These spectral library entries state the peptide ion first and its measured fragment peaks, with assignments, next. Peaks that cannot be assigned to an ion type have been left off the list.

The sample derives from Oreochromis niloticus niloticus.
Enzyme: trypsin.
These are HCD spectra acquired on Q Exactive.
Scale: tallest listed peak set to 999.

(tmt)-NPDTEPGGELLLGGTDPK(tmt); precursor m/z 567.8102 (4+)
102.056	311	imm. E
115.051	48	int(GG)
155.082	55	int(PG)
171.113	31	int(LG)
185.092	31	int(PD-CO)
199.072	52	int(DT-H2O)
212.103	95	int(PGG)
213.087	37	int(PD)
217.082	31	int(DT)
230.171	335	whole tag
237.168	272	y2++
244.093	47	int(GGE)
300.156	33	int(GEL)
316.219	40	a1
341.146	297	int(EPGG)
344.214	420	b1
376.277	434	y1
454.231	144	int(PGGEL)
473.330	999	y2
556.294	246	b3
588.355	41	y3
639.332	129	b4-H2O
657.342	162	b4
758.390	69	a5
785.440	39	y6-H2O
786.385	308	b5
803.448	69	y6
916.532	37	y7
1126.523	63	b9
How sure: almost certain

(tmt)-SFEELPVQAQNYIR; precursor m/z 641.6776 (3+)
101.071	138	imm. Q
102.055	179	imm. E
120.081	519	imm. F
136.076	488	imm. Y
158.092	93	y1-NH3
175.119	495	y1
230.170	999	whole tag
288.203	75	y2
317.202	93	b1
325.187	74	int(PVQ)
464.270	76	b2
496.272	77	y8++
565.313	82	y4
593.313	195	b3
693.365	69	y5
694.362	146	a4
722.356	568	b4
764.403	195	y6
795.408	163	y13-NH3++
807.443	74	a5
835.439	230	b5
875.442	72	y7-NH3
892.463	219	y7
991.527	75	y8
1088.582	113	y9
How sure: almost certain

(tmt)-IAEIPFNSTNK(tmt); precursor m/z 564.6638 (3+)
102.056	22	imm. E
120.081	72	imm. F
161.092	23	int(ST-CO)
171.077	21	int(ST-H2O)
174.088	29	int(NS-CO)
184.072	22	int(NS-H2O)
189.087	17	int(ST)
202.083	48	int(NS)
217.134	215	int(PF-CO)
230.171	413	whole tag
245.129	134	int(PF)
315.260	59	a1
343.255	109	b1
359.172	135	int(PFN)
376.277	272	y1
414.292	136	b2
473.293	64	y2-NH3
490.320	360	y2
510.273	24	y7-NH3++
515.340	102	a3
543.335	999	b3
591.368	187	y3
628.426	105	a4
638.410	20	b4-H2O
656.420	820	b4
660.390	17	y4-H2O
678.400	165	y4
753.473	23	b5
774.432	23	y5-H2O
775.418	70	y5-NH3
792.444	115	y5
872.546	27	a6
900.542	68	b6
922.487	39	y6-NH3
939.513	33	y6
How sure: almost certain